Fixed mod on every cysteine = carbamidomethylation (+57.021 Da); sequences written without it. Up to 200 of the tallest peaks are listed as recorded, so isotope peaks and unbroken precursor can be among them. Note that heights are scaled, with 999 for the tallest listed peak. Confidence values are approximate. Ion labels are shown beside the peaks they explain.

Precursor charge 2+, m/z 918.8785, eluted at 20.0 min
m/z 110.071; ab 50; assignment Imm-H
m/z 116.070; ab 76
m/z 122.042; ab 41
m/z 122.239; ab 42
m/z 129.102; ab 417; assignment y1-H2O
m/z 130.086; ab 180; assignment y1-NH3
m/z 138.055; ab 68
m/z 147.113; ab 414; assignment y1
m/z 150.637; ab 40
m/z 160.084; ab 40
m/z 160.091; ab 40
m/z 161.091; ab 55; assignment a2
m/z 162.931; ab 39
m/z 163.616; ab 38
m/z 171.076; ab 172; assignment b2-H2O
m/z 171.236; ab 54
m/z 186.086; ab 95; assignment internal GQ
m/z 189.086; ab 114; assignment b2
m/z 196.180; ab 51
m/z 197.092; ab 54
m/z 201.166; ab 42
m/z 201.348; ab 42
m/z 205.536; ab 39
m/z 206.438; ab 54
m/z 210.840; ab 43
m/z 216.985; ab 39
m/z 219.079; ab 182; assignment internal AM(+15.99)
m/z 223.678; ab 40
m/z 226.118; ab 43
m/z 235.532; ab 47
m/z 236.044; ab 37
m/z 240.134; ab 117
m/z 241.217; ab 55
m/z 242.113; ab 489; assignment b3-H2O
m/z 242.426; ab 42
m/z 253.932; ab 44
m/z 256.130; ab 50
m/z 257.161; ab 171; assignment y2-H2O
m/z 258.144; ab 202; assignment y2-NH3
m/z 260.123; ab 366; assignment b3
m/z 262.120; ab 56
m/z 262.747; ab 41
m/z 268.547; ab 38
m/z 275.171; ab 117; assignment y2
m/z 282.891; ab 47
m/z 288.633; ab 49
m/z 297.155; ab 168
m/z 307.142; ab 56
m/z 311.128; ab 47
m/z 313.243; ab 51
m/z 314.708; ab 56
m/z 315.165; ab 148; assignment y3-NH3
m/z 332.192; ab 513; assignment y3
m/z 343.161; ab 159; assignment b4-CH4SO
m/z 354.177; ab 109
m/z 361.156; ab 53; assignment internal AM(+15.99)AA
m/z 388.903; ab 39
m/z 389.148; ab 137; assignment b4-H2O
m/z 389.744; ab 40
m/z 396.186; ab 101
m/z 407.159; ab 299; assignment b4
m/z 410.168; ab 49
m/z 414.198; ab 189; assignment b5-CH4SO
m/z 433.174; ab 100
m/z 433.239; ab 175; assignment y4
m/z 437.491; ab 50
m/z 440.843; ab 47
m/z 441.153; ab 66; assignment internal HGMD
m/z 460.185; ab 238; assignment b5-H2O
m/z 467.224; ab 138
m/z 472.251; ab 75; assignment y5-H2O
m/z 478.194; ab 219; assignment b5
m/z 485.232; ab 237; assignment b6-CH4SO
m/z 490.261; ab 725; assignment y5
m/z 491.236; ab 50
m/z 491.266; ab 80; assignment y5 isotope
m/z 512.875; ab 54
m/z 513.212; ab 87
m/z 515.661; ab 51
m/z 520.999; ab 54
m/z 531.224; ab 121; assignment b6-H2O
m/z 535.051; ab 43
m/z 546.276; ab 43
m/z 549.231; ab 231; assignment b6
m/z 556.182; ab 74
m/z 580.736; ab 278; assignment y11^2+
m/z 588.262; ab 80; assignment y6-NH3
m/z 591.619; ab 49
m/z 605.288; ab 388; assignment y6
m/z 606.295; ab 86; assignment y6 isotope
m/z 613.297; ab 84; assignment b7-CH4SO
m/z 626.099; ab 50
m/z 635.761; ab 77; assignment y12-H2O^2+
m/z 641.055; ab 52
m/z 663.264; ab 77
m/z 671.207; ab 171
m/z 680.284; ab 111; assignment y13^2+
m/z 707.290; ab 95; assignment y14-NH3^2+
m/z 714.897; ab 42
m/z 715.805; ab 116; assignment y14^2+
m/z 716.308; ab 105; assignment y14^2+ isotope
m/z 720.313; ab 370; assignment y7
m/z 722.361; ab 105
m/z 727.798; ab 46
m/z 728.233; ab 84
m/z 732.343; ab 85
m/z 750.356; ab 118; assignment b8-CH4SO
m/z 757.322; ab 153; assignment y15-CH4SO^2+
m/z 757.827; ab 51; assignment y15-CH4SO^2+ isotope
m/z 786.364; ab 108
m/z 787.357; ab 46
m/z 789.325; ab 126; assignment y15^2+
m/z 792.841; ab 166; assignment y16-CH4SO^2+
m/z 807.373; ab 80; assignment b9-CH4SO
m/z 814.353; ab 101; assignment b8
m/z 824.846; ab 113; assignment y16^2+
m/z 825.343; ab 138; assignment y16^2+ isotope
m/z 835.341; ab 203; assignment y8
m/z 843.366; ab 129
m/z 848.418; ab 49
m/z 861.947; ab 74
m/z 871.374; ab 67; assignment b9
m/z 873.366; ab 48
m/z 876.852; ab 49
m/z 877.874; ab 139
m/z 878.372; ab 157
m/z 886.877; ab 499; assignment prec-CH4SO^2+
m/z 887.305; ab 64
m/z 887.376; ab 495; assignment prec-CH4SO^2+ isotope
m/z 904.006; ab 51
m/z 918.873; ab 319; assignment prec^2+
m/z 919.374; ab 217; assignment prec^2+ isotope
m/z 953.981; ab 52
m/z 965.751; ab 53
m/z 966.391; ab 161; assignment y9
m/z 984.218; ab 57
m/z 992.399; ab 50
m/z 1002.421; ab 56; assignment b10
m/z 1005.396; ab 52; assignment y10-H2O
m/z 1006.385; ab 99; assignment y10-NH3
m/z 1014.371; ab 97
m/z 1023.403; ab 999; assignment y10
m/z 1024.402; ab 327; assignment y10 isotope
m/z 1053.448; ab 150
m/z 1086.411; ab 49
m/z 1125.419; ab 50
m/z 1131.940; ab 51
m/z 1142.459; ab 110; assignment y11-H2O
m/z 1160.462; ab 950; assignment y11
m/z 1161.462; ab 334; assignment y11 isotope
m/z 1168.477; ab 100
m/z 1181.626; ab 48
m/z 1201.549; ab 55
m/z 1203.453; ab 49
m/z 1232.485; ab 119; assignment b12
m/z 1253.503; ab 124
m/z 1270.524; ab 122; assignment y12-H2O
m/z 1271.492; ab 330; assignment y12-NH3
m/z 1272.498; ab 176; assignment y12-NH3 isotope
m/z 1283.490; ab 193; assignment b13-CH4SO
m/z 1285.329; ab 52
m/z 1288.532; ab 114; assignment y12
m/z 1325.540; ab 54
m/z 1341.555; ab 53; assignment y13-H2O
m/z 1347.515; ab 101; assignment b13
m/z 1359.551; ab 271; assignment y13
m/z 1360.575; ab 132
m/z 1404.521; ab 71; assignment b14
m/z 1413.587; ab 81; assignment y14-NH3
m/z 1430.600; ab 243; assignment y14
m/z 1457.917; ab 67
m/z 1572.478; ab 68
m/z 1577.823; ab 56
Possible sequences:
* STAM(+15.99)AAQHGMDDDGTGQK (confidence 99%)
Formula: C70H113N23O31S2
Mass error: +0.6 ppm
Source protein: Gelsolin (GSN, P06396)
Protein positions: 430-447
Measured neutral mass: 1835.742 Da
Order not shown by the fragments: S1-T2

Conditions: Sample: Homo sapiens. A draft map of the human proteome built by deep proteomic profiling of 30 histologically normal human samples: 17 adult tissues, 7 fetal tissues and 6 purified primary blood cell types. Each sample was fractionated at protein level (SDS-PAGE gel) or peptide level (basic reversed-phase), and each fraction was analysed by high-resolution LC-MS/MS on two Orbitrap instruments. Sample details: clinical group: histologically normal; time: adult; material: platelets; extract: SDS-PAGE gel protein fractionation; method: gel fractionation, LTQ Orbitrap Elite; fraction: 13. Fragmentation was carried out by HCD.